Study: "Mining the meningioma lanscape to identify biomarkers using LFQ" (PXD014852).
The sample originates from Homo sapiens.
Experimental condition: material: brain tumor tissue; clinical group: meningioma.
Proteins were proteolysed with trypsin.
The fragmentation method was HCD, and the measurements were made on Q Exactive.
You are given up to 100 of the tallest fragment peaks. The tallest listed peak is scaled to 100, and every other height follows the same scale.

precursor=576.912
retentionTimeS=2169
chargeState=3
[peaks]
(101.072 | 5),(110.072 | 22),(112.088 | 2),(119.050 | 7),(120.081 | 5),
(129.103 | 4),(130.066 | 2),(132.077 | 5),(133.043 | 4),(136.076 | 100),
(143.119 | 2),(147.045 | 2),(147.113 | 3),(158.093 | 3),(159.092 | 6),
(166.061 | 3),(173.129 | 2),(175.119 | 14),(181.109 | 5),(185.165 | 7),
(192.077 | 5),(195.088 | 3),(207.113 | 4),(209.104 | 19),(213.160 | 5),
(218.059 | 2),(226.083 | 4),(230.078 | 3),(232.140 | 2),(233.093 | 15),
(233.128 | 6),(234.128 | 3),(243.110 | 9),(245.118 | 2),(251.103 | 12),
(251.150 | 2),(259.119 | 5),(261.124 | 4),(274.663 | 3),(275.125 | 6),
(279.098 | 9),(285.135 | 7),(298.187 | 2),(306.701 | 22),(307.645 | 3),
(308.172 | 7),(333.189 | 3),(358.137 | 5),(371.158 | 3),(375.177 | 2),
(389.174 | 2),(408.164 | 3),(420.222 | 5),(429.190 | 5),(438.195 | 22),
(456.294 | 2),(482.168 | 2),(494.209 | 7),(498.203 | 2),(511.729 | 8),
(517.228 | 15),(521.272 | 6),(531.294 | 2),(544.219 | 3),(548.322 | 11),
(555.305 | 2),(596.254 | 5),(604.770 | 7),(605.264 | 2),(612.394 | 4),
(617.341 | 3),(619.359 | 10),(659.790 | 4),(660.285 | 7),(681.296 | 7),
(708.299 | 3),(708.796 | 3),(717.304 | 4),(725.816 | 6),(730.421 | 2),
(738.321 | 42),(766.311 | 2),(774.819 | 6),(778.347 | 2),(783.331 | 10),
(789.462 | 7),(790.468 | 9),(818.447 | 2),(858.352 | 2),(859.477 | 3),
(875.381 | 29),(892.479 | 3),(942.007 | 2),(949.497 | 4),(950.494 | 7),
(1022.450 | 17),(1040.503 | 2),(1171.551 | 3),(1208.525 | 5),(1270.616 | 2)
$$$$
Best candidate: YDNQWFHGC[Carbamidomethyl]TSTGR
How sure: 99%
Mods: carbamidomethylation on C9
Elemental formula: C74H101N23O24S
Calculated monoisotopic mass: 1727.7111 Da
Intensity explained: 59%
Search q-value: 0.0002
Protein match: C-type mannose receptor 2 (MRC2, Q9UBG0)
Protein positions: 193-206
Measured neutral mass: 1727.714 Da
Peak identities: 101.07 (imm(Q)) | 110.07 (imm(H)) | 112.09 (imm(R-NH3)) | 120.08 (imm(F)) | 133.04 (imm(C(cam))) | 136.08 (imm(Y)) | 158.09 (y1-NH3) | 159.09 (imm(W)) | 175.12 (y1) | 195.09 (internal HG) | 218.06 (internal GC[Carbamidomethyl]) | 230.08 (internal DN) | 232.14 (y2) | 243.11 (internal NQ) | 251.10 (a2) | 279.10 (b2) | 285.14 (internal FH) | 333.19 (y3) | 358.14 (internal DNQ) | 420.22 (y4) | 429.19 (y8-H2O²⁺) | 438.20 (y8²⁺) | 511.73 (y9²⁺) | 521.27 (y5) | 544.22 (internal DNQW) | 596.25 (y10-NH3²⁺) | 604.77 (y10²⁺) | 659.79 (y11-H2O²⁺) | 660.29 (y11-NH3²⁺) | 681.30 (y6) | 717.30 (y12-NH3²⁺) | 725.82 (y12²⁺) | 738.32 (y7) | 774.82 (y13-NH3²⁺) | 783.33 (y13²⁺) | 858.35 (y8-NH3) | 875.38 (y8) | 1022.45 (y9) | 1208.53 (y10)
Probably mixed in: HHNQPYC[Carbamidomethyl]GIAPYIR (3+), giving 275.13 (b2) | 517.23 (b4) | 548.32 (y4) | 619.36 (y5) | 789.46 (y7) | 949.50 (y8)